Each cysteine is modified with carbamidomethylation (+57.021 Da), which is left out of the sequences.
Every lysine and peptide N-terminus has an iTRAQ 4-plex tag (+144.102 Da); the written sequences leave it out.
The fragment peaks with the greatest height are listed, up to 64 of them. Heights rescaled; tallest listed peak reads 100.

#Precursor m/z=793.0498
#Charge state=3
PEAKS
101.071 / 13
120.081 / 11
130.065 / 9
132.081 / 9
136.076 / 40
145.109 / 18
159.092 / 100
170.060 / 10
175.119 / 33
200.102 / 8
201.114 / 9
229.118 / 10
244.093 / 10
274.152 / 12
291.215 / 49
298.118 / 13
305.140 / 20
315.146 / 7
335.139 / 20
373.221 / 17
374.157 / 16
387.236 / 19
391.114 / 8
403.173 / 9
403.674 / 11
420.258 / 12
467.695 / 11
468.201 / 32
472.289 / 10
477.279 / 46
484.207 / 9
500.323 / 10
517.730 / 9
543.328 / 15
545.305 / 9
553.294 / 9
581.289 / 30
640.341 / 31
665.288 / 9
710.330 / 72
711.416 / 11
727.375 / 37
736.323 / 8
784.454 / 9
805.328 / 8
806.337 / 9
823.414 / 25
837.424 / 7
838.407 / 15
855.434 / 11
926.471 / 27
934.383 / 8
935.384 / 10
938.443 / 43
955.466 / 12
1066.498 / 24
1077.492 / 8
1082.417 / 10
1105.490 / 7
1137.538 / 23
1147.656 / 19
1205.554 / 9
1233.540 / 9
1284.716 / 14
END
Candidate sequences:
1) CYLELDQAWQAQSYGEK: 99%
Elemental formula: C100[13C]6H157N25[15N]2O33S
Error: -1.0 ppm
Matched intensity: 63%
Backbone bonds with an ion: 15 of 16
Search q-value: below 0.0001
Protein: Outer dynein arm-docking complex subunit 4 (Odad4, Q9D4B2)
Taxon: Mus musculus
Precursor neutral mass: 2376.128 Da
Residues the ladder does not order: W9-Q10
Labelled peaks: imm. Q at 101.071, imm. Y at 136.076, whole tag at 145.109, imm. W at 159.092, int. QA at 200.102, int. LD at 229.118, int. DQ at 244.093, y1 at 291.215, b1 at 305.140, int. WQ at 315.146, y2 at 420.258, b2 at 468.201, y3 at 477.279, a3 at 553.294, b3 at 581.289, y4 at 640.341, b4 at 710.330, y5 at 727.375, b5 at 823.414, y6-H2O at 837.424, y6-NH3 at 838.407, y6 at 855.434, y7 at 926.471, b6 at 938.443, y15^2+ at 955.466, b7 at 1066.498, b8 at 1137.538

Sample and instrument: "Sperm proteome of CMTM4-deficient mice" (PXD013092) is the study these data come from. Material from Mus musculus was analysed. Sample details: material: sperm; itraq mix: Cmtm4 knockout and wild type. Proteins were subjected to digestion with trypsin. MS instrument: Q Exactive.